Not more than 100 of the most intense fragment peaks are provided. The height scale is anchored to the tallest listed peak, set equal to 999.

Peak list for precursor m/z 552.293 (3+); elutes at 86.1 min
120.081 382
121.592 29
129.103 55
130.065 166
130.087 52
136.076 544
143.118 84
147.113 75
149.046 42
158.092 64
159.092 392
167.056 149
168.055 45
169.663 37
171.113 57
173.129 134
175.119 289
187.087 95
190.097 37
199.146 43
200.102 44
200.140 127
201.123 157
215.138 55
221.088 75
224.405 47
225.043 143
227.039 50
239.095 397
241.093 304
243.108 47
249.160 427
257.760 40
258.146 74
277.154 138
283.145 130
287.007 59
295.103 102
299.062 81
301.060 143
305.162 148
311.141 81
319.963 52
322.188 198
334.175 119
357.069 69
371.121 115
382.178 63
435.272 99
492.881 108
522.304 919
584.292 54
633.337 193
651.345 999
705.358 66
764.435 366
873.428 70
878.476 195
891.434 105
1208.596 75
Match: IYGLSGWNIESLFR
Probability: 99%
Theoretical neutral mass: 1653.8515 Da
Share of listed intensity explained: 66%
Neutral mass: 1653.857 Da
Identified fragments:
120.08,immonium F
136.08,immonium Y
143.12,internal-GL-28
158.09,y1-17
159.09,immonium W
171.11,internal-GL
173.13,internal-LS-28
175.12,y1
201.12,internal-LS
249.16,a2
258.15,internal-GLS
277.15,b2
305.16,y2-17
322.19,y2
334.18,b3
435.27,y3
522.30,y4
633.34,y5-18
651.35,y5
764.44,y6
873.43,b8-18
878.48,y7
891.43,b8
1208.60,y10

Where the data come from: Cleaved with trypsin. For these spectra the fragmentation method was HCD.